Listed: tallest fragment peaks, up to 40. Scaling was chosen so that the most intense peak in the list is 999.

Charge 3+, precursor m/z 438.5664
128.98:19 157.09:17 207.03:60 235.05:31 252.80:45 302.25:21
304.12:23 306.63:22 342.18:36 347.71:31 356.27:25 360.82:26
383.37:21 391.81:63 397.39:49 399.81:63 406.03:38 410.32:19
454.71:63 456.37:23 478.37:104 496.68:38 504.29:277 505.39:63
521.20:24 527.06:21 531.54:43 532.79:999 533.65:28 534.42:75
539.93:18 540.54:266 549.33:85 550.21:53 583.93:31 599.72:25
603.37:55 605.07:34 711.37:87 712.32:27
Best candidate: SFNKYAVSLRE
Estimated confidence: high, 99%
Formula: C59H92N16O18
Monoisotopic mass: 1312.6776 Da
Bond coverage: 5 of 10
Protein: Sporulation-specific protein 15 (spo15, Q10411)
Species: Schizosaccharomyces pombe
Order not fixed by the main ion series: S1-F2, N3-A6, S8-L9
Peaks accounted for: 304.12 -> y2, 504.29 -> y4, 603.37 -> y5, 302.25 -> y5 2+, 540.54 -> y9 2+, 235.05 -> b2, 711.37 -> b6, 356.27 -> b6 2+, 583.93 -> b10 2+, 207.03 -> a2, 505.39 -> y4 M+1, 712.32 -> b6 M+1

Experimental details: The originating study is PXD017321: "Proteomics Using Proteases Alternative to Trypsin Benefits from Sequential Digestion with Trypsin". Taxonomy: Schizosaccharomyces pombe OY26. Sample details: strain: oy26; material: whole cell lysate; extract: in-gel digest with GluC. The digest was prepared with Glu-C. The instrument in this experiment was LTQ Orbitrap Elite; ions were fragmented by CID. Fragment m/z values are accurate only to about 0.5.